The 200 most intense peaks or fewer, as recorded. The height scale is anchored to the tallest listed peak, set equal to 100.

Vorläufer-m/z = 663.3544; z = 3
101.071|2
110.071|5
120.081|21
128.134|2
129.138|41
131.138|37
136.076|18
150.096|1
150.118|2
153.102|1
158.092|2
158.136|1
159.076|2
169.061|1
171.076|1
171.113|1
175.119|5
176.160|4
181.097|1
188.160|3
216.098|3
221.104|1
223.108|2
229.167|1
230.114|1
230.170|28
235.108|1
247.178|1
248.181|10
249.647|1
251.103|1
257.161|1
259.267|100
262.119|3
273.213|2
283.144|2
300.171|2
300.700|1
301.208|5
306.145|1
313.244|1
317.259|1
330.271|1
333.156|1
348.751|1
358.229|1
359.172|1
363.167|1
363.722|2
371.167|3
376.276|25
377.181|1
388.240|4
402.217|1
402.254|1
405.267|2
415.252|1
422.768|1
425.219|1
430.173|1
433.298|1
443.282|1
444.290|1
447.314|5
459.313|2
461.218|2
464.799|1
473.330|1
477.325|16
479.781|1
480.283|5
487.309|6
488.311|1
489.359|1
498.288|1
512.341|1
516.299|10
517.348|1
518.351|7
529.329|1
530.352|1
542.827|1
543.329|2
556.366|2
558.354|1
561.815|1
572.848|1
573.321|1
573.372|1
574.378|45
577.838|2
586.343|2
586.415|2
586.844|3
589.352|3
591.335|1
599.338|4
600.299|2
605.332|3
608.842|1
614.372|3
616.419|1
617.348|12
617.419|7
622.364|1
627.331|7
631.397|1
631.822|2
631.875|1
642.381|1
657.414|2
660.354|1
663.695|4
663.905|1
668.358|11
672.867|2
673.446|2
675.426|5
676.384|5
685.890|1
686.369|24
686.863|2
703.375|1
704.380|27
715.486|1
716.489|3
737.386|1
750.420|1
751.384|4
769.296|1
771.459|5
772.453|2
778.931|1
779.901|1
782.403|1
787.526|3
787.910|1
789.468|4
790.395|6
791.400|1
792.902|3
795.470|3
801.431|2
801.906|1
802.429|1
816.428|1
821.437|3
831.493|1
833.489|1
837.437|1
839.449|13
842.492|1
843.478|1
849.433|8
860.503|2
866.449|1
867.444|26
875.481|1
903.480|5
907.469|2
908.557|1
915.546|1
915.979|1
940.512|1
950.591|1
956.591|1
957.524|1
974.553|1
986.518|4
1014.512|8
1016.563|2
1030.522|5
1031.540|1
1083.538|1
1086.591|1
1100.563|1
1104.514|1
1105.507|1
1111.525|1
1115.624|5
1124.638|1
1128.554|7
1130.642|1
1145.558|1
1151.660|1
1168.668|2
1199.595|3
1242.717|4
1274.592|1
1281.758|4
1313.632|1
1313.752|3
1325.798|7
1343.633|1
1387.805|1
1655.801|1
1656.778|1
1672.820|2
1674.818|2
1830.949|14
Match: [TMT6plex]-ASQTSYFNANTPTK[TMT6plex]
Confidence in the match: almost certain
Alternatives: -
Precursor mass error: -0.1 ppm | Backbone bonds with an ion: 13 of 13 | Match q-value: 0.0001 | Source protein: Transcriptional regulatory protein ResD (resD, P35163) | Position in protein: 124-137 | Taxon: Bacillus subtilis | Measured neutral mass: 1987.041 Da | Residues whose order the peaks leave open: none
Fragment annotation:
ion	m/z
Q immonium	101.071
F immonium	120.081
tag reporter	128.134
tag reporter	129.138
tag reporter	131.138
Y immonium	136.076
internal-SQ	216.098
internal-SY-CO	223.108
internal-QT	230.114
cleaved tag	230.170
internal-SY	251.103
internal-FN	262.119
a1	273.213
b1	301.208
internal-FNA	333.156
y1	376.276
b2	388.240
y2-H2O	459.313
y2	477.325
b3-H2O	498.288
b3	516.299
y3-H2O	556.366
y3	574.378
a4	589.352
b4-H2O	599.338
b4	617.348
y4-H2O	657.414
y4	675.426
a5	676.384
b5	704.380
y5-H2O	771.459
y5	789.468
a6	839.449
y6-H2O	842.492
y6-NH3	843.478
b6-H2O	849.433
y6	860.503
b6	867.444
y7-NH3	957.524
y7	974.553
a7	986.518
b7	1014.512
a8	1100.563
b8-NH3	1111.525
b8	1128.554
b9	1199.595
b10	1313.632

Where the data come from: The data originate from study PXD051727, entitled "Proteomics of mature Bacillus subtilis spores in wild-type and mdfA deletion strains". The sample was sourced from Bacillus subtilis PY79. Sample details: strain: PY79; material: mature spores; extract: high pH reversed-phase peptide fraction; fraction: 5. Protease for the digest: trypsin. Instrument used: Orbitrap Fusion.